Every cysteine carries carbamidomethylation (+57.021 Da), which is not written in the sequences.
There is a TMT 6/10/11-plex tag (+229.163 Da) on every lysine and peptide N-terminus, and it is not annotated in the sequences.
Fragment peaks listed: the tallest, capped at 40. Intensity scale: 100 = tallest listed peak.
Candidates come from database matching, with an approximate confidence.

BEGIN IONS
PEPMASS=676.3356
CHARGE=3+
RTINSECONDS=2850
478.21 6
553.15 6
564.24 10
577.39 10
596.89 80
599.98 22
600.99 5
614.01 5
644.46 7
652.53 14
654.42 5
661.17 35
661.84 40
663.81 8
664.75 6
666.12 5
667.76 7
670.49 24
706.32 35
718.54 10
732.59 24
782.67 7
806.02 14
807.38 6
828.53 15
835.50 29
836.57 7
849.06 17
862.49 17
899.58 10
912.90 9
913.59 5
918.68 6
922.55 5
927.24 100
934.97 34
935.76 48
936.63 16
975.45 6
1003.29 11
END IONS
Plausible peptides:
- TFVEESIYNEFLER + a sodium ion in place of a proton (+21.982 Da) (site open) (confidence 0.90)
Species: Homo sapiens
Precursor neutral mass: 2025.985 Da
Assigned peaks: b2 (478.21), y4 (564.24), b3 (577.39), y9²⁺ (596.89), b8²⁺ (599.98), y10-H2O²⁺ (652.53), y10²⁺ (661.17), parent-H2O³⁺ (670.49), b4 (706.32), b10²⁺ (732.59), b11²⁺ (806.02), a5 (807.38), b5 (835.50), b5 iso1 (836.57), y13²⁺ (849.06), b12²⁺ (862.49), b6 (922.55), b13²⁺ (927.24), y7-NH3 (975.45)

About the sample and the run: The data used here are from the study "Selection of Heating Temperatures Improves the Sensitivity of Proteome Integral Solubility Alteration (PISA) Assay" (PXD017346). Species of origin: Homo sapiens. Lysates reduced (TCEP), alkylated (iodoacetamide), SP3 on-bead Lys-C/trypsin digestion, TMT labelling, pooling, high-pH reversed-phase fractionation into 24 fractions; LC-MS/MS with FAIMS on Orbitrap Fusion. Conditions of this sample: material: cell line lysate. The digestion used trypsin. Mass spectrometer: Orbitrap Fusion. Fragmentation method: CID. Expect fragment mass errors of up to 0.5 m/z.